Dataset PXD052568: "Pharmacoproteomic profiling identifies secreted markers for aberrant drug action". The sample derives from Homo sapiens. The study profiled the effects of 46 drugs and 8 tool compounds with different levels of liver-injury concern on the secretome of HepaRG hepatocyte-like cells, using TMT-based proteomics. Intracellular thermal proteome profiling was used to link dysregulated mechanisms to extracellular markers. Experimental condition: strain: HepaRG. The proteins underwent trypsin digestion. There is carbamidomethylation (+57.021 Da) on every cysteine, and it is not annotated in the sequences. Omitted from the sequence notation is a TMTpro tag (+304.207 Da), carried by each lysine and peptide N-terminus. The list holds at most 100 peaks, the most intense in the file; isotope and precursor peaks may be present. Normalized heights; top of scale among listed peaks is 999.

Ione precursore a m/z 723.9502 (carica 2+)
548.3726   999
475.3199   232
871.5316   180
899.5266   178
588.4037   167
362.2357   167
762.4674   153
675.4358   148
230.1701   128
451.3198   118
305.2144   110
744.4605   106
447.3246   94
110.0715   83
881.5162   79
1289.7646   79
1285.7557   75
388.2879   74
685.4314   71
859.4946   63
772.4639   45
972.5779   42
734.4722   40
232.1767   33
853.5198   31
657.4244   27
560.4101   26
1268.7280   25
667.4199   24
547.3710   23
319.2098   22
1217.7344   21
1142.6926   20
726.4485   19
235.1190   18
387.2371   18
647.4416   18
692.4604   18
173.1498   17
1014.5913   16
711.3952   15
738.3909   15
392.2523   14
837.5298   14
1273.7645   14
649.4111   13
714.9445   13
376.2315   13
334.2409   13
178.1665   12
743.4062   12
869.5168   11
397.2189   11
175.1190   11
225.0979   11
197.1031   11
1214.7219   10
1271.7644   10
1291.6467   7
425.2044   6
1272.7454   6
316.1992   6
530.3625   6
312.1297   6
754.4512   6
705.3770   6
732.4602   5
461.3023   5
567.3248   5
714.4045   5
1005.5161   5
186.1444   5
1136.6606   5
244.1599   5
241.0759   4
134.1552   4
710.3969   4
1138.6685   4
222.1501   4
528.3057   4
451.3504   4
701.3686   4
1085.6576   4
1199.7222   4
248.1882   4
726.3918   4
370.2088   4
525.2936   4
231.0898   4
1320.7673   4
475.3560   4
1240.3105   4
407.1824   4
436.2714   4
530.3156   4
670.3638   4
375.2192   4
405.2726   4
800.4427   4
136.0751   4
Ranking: {"GILSSHPK": 0.99}
Calculated mass: 1445.8851 Da
Precursor mass error: +0.5 ppm
Matched intensity: 77%
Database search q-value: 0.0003
Observed mass: 1445.886 Da
Stretches of unproven order: none
Peaks accounted for: immonium H at 110.0715; reporter ion at 134.1552; int SH-CO at 197.1031; int SH at 225.0979; int HP at 235.1190; cleaved tag at 305.2144; int SSH at 312.1297; a1 at 334.2409; b1 at 362.2357; a2 at 447.3246; y1 at 451.3198; b2 at 475.3199; y2-H2O at 530.3625; y2 at 548.3726; a3 at 560.4101; b3 at 588.4037; a4 at 647.4416; b4-H2O at 657.4244; y3-H2O at 667.4199; b4 at 675.4358; y3 at 685.4314; precursor-H2O²⁺ at 714.9445; a5 at 734.4722; b5-H2O at 744.4605; y4-H2O at 754.4512; b5 at 762.4674; y4 at 772.4639; y5 at 859.4946; a6 at 871.5316; b6-H2O at 881.5162; b6 at 899.5266; y6 at 972.5779; y7 at 1085.6576